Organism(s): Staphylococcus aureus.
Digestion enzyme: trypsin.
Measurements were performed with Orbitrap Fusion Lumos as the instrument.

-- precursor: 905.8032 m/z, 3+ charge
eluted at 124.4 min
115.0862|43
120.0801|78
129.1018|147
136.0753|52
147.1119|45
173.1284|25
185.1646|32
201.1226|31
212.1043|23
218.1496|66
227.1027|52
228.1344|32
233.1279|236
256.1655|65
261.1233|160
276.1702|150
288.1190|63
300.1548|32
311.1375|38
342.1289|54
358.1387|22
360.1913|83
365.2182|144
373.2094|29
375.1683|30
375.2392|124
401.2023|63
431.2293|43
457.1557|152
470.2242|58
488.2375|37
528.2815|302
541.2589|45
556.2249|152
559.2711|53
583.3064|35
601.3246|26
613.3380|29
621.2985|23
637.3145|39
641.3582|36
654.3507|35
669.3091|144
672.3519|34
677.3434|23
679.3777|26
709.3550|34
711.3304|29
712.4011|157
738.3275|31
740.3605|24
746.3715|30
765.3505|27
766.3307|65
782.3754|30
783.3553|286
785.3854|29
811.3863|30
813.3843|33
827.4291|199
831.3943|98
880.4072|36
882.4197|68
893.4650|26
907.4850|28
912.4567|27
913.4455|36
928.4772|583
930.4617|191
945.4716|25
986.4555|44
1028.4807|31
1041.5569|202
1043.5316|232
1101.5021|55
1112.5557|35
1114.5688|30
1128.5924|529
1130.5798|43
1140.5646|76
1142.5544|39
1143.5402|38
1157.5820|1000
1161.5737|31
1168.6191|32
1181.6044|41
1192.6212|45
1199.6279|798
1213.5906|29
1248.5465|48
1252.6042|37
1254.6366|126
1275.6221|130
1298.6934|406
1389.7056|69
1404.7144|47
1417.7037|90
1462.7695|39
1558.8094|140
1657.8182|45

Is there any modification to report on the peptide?
No modification to report.

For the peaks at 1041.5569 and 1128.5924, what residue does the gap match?
The peaks are 87.0355 apart, matching serine (S) with residue mass 87.0320.

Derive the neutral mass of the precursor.
Evaluating 3 × (m/z − 1.00728) gives 2714.388 Da.

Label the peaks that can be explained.
120.08 imm. F
129.10 y(1)-H2O
136.08 imm. Y
147.11 y(1)
201.12 y(2)-NH3
212.10 int NP
218.15 y(2)
227.10 int PE
228.13 b(4)-NH3 2+
233.13 int PY-CO
261.12 int PY
276.17 b(2)
288.12 int TDA
300.15 int DAI
311.14 int YF
342.13 int PED
360.19 int PYV
365.22 y(3)
373.21 int ASIT
375.17 int NPY
375.24 b(3)
401.20 int ITDA
431.23 int PYVA
457.16 int PEDD
528.28 y(4)
556.22 int PEDDV
641.36 y(5)
669.31 int PEDDVL
709.36 b(12) 2+
712.40 y(6)
813.38 b(7)-H2O
827.43 y(7)
831.39 b(7)
893.47 y(16) 2+
912.46 b(8)-H2O
928.48 y(8)
930.46 b(8)
1041.56 y(9)
1043.53 b(9)
1128.59 y(10)
1140.56 b(10)-NH3
1157.58 b(10)
1181.60 y(11)-H2O
1199.63 y(11)
1254.64 b(11)
1298.69 y(12)
1389.71 a(12)
1417.70 b(12)
1558.81 y(14)
1657.82 b(15)-NH3

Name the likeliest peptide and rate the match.
FKVPEDDVLNPYVASITDAIYFAK - 99%

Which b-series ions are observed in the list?
b2, b3, b7, b8, b9, b10, b11 and b12.

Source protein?
DNA polymerase I (polA, A0AB74Q1J9), residues 436 to 459; the same sequence is also encoded elsewhere (other genes: 3).

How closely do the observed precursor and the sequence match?
Using the theoretical m/z of 905.8021, one obtains an error of +1.3 ppm.